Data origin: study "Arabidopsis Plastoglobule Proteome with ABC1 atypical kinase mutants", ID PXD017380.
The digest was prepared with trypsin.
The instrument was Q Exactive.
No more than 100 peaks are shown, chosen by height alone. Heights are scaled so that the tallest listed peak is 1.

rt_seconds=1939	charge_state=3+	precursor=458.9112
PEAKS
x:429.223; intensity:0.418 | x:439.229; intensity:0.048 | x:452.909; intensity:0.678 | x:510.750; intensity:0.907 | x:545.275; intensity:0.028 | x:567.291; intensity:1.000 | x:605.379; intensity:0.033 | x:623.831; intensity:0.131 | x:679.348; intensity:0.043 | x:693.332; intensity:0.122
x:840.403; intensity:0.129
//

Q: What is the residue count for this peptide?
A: It contains 10 residues.

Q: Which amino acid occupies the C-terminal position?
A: R (arginine).

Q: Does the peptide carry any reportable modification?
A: No.

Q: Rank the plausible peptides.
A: QLLYFDRYTR, 99%

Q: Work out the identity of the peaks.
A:
439.229	y3
429.223	y6++
510.750	y7++
567.291	y8++
623.831	y9++
693.332	y5-NH3
840.403	y6-NH3
452.909	prec-H2O+++